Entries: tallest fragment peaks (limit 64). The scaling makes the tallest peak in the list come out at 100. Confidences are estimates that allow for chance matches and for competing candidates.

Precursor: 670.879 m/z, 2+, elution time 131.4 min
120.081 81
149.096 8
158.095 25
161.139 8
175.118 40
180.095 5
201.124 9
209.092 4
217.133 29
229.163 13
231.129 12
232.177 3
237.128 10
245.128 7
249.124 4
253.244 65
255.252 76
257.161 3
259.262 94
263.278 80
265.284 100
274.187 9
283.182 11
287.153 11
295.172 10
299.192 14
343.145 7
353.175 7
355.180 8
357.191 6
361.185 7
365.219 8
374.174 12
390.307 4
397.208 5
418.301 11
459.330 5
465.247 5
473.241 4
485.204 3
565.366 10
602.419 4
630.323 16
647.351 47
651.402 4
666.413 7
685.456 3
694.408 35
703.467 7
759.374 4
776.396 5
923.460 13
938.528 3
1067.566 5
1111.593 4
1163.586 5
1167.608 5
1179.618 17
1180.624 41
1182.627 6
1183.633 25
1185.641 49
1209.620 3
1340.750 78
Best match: (+304.21)-LFEPFEVR
Posterior probability: 0.99
Other possibilities: nothing close
Formula: C58[13C]7H98N12[15N]2O16; Theoretical neutral mass: 1339.7461 Da; From protein: Protein THEM6 (Them6, G3I916); Residues: 113-120; Protein's organism: Cricetulus griseus; Observed mass: 1339.743 Da
Peaks accounted for:
120.081 81 F immonium
149.096 8 n/a
158.095 25 n/a
161.139 8 n/a
175.118 40 y1
180.095 5 n/a
201.124 9 n/a
209.092 4 n/a
217.133 29 n/a
229.163 13 n/a
231.129 12 n/a
232.177 3 n/a
237.128 10 n/a
245.128 7 n/a
249.124 4 n/a
253.244 65 n/a
255.252 76 n/a
257.161 3 y2-NH3
259.262 94 n/a
263.278 80 n/a
265.284 100 n/a
274.187 9 y2
283.182 11 n/a
287.153 11 n/a
295.172 10 n/a
299.192 14 n/a
343.145 7 n/a
353.175 7 n/a
355.180 8 n/a
357.191 6 n/a
361.185 7 n/a
365.219 8 n/a
374.174 12 n/a
390.307 4 a1
397.208 5 n/a
418.301 11 b1
459.330 5 n/a
465.247 5 n/a
473.241 4 PFEV internal
485.204 3 n/a
565.366 10 b2
602.419 4 n/a
630.323 16 y5-NH3
647.351 47 y5
651.402 4 n/a
666.413 7 a3
685.456 3 n/a
694.408 35 b3
703.467 7 n/a
759.374 4 n/a
776.396 5 y6
923.460 13 y7
938.528 3 b5
1067.566 5 b6
1111.593 4 n/a
1163.586 5 n/a
1167.608 5 n/a
1179.618 17 n/a
1180.624 41 n/a
1182.627 6 n/a
1183.633 25 n/a
1185.641 49 n/a
1209.620 3 n/a
1340.750 78 p

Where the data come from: The sample material stems from Cricetulus griseus. Sample details: run type: fraction series; strain: CHO-K1 GS; material: cells; extract: tryptic peptides, high pH reversed-phase fraction; fraction: fraction 3. Peptides were generated by digestion with trypsin. Which instrument? timsTOF Pro.